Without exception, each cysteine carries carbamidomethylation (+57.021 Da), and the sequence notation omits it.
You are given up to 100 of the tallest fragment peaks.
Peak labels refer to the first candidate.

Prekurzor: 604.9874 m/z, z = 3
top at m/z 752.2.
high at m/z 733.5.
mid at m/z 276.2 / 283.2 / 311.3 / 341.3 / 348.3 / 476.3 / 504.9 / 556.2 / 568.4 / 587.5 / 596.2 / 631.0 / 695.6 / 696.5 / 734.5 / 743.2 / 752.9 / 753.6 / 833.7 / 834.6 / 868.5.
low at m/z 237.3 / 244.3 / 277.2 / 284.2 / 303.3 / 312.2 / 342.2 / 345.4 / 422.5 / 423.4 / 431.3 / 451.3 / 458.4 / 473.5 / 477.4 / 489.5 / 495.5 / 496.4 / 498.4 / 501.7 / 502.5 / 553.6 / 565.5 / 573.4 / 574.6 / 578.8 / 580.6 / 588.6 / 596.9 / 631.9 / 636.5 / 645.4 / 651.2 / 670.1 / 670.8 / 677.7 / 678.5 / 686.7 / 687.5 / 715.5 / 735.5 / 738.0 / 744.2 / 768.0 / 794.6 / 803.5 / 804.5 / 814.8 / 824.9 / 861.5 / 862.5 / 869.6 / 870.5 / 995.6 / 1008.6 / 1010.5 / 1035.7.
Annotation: {"283.2": "a2", "303.3": "y2", "311.3": "b2", "345.4": "y6 2+", "580.6": "y10 2+", "631.0": "y11 2+", "695.6": "y12 2+", "743.2": "y13-H2O 2+ or y13-NH3 2+", "752.2": "y13 2+", "833.7": "y14 2+"}
Likeliest peptide: FYIETNLKDTDAVKR
Confidence: 99%
Chemical formula: C81H129N21O26 | Calculated monoisotopic mass: 1811.9418 Da | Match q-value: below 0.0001 | Residues the ladder does not order: N6-D9, T10-V13, K14-R15

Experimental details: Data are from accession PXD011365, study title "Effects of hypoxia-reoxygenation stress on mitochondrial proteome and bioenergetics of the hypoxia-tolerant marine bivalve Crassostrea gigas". Derived from Magallana gigas. The sample: material: gill mitochondria; extract: phosphoprotein-enriched mitochondrial proteins. The protein sample was treated with trypsin for digestion. Fragment m/z values are accurate only to about 0.5.